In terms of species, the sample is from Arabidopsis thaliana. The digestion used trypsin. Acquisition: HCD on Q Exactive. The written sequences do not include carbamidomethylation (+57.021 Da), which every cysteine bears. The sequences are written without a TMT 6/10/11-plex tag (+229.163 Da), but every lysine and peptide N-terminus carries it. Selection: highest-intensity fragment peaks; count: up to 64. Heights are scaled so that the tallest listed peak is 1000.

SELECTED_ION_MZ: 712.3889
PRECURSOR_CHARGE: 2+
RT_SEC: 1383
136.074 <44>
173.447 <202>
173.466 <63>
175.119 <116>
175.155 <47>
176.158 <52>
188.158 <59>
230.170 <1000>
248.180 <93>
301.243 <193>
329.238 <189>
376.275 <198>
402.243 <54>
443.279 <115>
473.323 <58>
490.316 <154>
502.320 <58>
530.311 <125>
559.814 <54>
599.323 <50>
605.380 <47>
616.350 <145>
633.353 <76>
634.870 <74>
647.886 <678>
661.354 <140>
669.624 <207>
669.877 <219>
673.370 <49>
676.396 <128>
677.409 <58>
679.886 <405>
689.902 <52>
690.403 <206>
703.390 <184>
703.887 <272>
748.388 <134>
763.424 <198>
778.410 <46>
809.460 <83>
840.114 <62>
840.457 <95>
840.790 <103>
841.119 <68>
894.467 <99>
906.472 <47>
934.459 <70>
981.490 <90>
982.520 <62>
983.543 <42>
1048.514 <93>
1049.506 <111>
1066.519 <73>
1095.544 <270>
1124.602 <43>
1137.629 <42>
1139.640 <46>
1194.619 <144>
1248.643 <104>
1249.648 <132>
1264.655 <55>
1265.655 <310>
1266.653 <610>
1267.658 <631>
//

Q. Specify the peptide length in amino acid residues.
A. It has 8 residues.

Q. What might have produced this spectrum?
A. VNSMSWNK, 0.99

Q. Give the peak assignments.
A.
230.170  intact tag
301.243  a1
329.238  b1
376.275  y1
443.279  b2
490.316  y2
502.320  a3
530.311  b3
633.353  a4
661.354  b4
676.396  y3
703.390  precursor-H2O++
703.887  precursor-NH3++
748.388  b5
763.424  y4
894.467  y5
906.472  a6
934.459  b6
981.490  y6
1048.514  b7
1095.544  y7

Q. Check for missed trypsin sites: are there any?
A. No missed cleavages.

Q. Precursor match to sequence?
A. Since the calculated m/z is 712.3920, the error works out to -4.4 ppm.